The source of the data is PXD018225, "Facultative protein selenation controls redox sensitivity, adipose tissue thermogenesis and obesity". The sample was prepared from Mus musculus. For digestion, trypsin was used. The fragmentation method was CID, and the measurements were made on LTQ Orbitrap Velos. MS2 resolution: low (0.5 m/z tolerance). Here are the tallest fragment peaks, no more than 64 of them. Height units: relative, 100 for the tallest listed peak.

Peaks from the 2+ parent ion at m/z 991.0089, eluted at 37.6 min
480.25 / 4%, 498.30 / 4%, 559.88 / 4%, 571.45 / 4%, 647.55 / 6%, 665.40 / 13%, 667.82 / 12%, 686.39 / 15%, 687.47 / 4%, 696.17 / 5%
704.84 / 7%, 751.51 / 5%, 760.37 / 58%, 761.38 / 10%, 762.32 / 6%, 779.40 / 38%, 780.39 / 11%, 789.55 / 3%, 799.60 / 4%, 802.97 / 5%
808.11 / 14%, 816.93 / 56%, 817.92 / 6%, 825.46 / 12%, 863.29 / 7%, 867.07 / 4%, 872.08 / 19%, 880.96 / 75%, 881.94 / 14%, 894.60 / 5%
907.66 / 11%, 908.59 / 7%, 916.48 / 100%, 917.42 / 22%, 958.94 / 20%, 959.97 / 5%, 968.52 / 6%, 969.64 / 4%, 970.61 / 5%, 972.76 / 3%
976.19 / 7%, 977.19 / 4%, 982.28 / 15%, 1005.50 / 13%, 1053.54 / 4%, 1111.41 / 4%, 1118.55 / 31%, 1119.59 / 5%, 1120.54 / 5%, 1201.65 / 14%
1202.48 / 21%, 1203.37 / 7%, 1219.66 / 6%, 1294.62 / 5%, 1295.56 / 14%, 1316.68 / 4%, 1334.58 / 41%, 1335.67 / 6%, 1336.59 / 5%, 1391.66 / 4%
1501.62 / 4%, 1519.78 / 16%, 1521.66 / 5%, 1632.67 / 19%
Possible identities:
  (+229.16)-IHNANPELTDGQIQAM 99%
Modified residues: a TMT 6/10/11-plex tag on the N-terminus | Elemental formula: C81[13C]4H138N23[15N]O28S | Monoisotopic mass: 1979.9938 Da | Precursor error: +4.8 ppm | Share of listed intensity explained: 68% | Bond coverage: 12 of 15 | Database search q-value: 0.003 | Organism: Mus musculus | Observed mass: 1980.003 Da | Termini: one end was not made by the enzyme | Residues the ladder does not order: I1-H2, N3-A4, P6-E7
Fragment annotation: b2 480.25 | b4 665.40 | b10^2+ 667.82 | b12^2+ 760.37 | b5 779.40 | b5 M+1 780.39 | b13^2+ 816.93 | y8 863.29 | b14-H2O^2+ 872.08 | b14^2+ 880.96 | b15^2+ 916.48 | precursor-H2O^2+ 982.28 | b7 1005.50 | b8 1118.55 | b8 M+1 1119.59 | b9-H2O 1201.65 | y11 1202.48 | y11 M+1 1203.37 | b9 1219.66 | b10 1334.58 | b10 M+1 1335.67 | b11 1391.66 | b12 1519.78 | b13 1632.67